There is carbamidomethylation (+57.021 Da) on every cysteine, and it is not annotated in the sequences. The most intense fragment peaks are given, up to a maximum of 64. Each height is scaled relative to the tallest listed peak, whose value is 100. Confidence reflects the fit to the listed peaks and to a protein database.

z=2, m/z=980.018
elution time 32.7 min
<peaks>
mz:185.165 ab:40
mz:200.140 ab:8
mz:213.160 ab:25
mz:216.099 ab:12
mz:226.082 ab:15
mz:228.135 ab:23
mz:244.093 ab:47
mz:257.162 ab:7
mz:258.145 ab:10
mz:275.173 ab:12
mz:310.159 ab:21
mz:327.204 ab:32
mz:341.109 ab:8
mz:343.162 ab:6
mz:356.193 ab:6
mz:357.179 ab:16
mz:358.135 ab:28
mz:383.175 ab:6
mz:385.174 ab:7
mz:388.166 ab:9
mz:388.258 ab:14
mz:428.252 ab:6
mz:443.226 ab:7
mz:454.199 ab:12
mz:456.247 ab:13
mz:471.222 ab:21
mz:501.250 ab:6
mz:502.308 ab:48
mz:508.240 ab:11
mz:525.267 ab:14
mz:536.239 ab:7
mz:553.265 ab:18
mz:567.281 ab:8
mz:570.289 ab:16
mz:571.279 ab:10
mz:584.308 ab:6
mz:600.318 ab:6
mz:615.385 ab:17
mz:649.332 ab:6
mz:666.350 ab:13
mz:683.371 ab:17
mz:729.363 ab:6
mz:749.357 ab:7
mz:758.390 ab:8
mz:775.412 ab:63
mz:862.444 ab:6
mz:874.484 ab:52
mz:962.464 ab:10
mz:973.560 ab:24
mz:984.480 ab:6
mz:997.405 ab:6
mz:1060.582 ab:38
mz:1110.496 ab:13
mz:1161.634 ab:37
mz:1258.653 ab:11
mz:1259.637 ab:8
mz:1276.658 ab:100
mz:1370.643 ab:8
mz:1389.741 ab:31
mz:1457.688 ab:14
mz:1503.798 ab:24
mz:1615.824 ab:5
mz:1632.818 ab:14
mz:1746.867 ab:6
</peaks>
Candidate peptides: {"VLNENIDTSVVCINLQK": "99%"}
Molecular formula: C83H143N23O29S
Calculated mass: 1958.0143 Da
Matched intensity: 82%
Cleavages seen: 14 of 16
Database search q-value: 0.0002
Neutral mass: 1958.021 Da
Order not fixed by the main ion series: V1-L2, Q16-K17
Peak identities:
mz,ion
185.165,a2+
200.140,internal LN-CO
213.160,b2+
216.099,internal NE-CO
226.082,internal NE-H2O
228.135,internal LN
244.093,internal NE
257.162,y2-H2O+
258.145,y2-NH3+
275.173,y2+
327.204,b3+
343.162,internal NID
356.193,internal NLQ
357.179,internal LNE
358.135,internal NEN
388.166,internal CIN
388.258,y3+
428.252,a4+
456.247,b4+
471.222,internal LNEN
501.250,internal CINL
502.308,y4+
553.265,b5-NH3+
570.289,b5+
615.385,y5+
666.350,b6-NH3+
683.371,b6+
758.390,y6-NH3+
775.412,y6+
874.484,y7+
973.560,y8+
1060.582,y9+
1161.634,y10+
1258.653,y11-H2O+
1259.637,y11-NH3+
1276.658,y11+
1389.741,y12+
1503.798,y13+
1615.824,y14-NH3+
1632.818,y14+
1746.867,y15+

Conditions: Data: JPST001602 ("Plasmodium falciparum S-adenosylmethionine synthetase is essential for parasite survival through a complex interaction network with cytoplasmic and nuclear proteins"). Sample details: organism: Plasmodium falciparum; strain: NF54; extract: streptavidin pull-down of biotinylated proteins; method: nanoLC-MS/MS Orbitrap Exploris 480 DDA positive mode. enzyme=trypsin. The fragments were produced by HCD.